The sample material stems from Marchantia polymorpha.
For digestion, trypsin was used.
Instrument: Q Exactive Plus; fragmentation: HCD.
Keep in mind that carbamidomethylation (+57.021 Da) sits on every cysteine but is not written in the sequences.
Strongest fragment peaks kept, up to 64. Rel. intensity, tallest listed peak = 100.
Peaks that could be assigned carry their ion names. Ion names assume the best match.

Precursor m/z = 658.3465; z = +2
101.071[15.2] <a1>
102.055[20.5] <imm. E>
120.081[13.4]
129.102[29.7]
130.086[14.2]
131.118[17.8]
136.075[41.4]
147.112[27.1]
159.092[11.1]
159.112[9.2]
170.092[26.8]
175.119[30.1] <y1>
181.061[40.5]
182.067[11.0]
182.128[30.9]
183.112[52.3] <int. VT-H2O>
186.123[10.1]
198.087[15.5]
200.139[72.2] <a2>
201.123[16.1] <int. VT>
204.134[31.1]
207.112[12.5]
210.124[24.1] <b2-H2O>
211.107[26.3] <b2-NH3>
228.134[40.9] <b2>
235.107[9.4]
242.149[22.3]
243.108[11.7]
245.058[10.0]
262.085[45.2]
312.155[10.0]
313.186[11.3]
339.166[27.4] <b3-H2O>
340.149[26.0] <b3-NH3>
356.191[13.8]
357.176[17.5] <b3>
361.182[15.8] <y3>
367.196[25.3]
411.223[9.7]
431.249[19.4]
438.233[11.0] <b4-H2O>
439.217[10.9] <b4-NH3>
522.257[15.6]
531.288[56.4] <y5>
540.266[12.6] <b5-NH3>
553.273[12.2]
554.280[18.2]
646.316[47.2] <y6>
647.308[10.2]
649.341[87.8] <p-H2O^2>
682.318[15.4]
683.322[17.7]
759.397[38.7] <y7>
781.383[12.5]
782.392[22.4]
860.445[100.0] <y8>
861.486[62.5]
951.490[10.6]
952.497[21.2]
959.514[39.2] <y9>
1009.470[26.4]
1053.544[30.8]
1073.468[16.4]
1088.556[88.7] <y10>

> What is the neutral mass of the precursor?
Taking the proton mass 1.00728 off the m/z and then multiplying by 2 gives 1314.678 Da.

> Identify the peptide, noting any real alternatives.
QVEVTIN[+0.9840]GIGER
ID confidence: high
Also possible: none